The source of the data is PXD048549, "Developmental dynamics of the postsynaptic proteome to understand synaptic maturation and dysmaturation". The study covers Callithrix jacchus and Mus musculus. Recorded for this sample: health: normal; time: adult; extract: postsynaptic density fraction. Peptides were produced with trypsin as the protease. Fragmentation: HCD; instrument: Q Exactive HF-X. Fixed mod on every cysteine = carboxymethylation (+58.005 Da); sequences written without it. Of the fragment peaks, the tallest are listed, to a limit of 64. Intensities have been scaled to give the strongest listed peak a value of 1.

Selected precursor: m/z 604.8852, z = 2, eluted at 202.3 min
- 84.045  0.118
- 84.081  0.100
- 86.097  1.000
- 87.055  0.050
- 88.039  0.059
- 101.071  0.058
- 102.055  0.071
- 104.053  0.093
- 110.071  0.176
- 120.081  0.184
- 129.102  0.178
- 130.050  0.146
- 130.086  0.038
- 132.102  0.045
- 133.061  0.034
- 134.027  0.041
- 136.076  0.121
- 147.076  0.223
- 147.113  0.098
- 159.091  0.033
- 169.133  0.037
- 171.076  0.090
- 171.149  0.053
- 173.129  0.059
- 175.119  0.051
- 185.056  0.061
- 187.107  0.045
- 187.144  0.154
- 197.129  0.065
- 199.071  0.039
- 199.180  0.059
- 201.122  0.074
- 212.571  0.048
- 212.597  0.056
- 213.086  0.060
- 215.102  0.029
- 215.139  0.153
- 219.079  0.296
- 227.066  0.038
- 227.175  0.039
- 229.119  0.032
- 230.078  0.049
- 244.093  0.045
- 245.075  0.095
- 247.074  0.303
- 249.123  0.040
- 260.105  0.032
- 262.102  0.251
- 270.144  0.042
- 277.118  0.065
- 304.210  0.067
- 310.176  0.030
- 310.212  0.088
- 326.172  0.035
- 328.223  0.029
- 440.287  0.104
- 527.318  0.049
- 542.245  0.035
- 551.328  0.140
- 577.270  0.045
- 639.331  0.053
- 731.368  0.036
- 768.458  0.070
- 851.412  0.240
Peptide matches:
  LTLLLQSPPVK (confidence 0.99)
Mass error: +1.5 ppm; Intensity explained: 36%; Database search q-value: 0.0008; Residues whose order the peaks leave open: L1-T2, L5-Q6, P8-V10
Peak identities: [(84.045, "immonium Q-NH3"), (84.081, "immonium K-NH3"), (86.097, "immonium L/I"), (101.071, "immonium Q"), (129.102, "y1-H2O"), (130.086, "y1-NH3"), (147.113, "y1"), (187.144, "a2"), (197.129, "b2-H2O"), (215.139, "b2"), (310.212, "b3-H2O"), (328.223, "b3"), (440.287, "y4"), (527.318, "y5"), (768.458, "y7")]